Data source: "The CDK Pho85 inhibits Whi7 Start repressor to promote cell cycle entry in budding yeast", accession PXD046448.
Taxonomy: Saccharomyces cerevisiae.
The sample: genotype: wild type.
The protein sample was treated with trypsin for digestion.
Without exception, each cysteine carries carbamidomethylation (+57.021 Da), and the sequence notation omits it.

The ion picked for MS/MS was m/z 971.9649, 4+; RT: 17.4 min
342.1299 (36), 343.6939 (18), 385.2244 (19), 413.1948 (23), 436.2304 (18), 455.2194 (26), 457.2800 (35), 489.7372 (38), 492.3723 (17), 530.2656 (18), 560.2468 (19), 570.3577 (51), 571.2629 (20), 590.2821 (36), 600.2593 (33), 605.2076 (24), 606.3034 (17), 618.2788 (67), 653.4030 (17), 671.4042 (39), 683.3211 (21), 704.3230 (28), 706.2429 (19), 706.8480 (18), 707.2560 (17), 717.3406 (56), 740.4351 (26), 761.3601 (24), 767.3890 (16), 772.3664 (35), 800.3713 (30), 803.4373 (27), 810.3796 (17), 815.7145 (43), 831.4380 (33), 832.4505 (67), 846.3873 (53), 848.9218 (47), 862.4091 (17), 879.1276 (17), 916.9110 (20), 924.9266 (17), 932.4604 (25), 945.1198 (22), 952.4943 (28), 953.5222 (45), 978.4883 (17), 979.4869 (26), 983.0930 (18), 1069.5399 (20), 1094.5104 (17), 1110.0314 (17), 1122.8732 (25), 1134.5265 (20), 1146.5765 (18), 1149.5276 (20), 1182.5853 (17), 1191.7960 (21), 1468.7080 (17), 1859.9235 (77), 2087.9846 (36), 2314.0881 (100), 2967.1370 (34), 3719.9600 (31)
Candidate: KQVTLTCM[Oxidation]VTDFMPEDIYVEWTNN[Deamidated]GKTELNYK, 80%; or KQVTLTCM[Oxidation]VTDFMPEDIYVEWTN[Deamidated]NGKTELNYK, 10%
The site of the modification is ambiguous.
Observed mass: 3883.830 Da
Interpreted peaks (first sequence):
342.1299 36 PED internal
343.6939 18 ?
385.2244 19 ?
413.1948 23 ?
436.2304 18 ?
455.2194 26 ?
457.2800 35 b(4)
489.7372 38 b(8)(2+)
492.3723 17 ?
530.2656 18 b(9)-H2O(2+)
560.2468 19 ?
570.3577 51 b(5)
571.2629 20 ?
590.2821 36 ?
600.2593 33 ?
605.2076 24 ?
606.3034 17 ?
618.2788 67 PEDIY internal
653.4030 17 b(6)-H2O
671.4042 39 b(6)
683.3211 21 ?
704.3230 28 ?
706.2429 19 ?
706.8480 18 ?
707.2560 17 ?
717.3406 56 PEDIYV internal
740.4351 26 ?
761.3601 24 ?
767.3890 16 y(6)
772.3664 35 ?
800.3713 30 ?
803.4373 27 a(7)
810.3796 17 ?
815.7145 43 y(20)(3+)
831.4380 33 b(7)
832.4505 67 ?
846.3873 53 ?
848.9218 47 y(14)(2+)
862.4091 17 ?
879.1276 17 ?
916.9110 20 ?
924.9266 17 ?
932.4604 25 ?
945.1198 22 ?
952.4943 28 y(8)
953.5222 45 ?
978.4883 17 b(8)
979.4869 26 ?
983.0930 18 ?
1069.5399 20 ?
1094.5104 17 ?
1110.0314 17 ?
1122.8732 25 ?
1134.5265 20 ?
1146.5765 18 ?
1149.5276 20 ?
1182.5853 17 ?
1191.7960 21 ?
1468.7080 17 y(12)
1859.9235 77 ?
2087.9846 36 y(17)
2314.0881 100 y(19)
2967.1370 34 ?
3719.9600 31 ?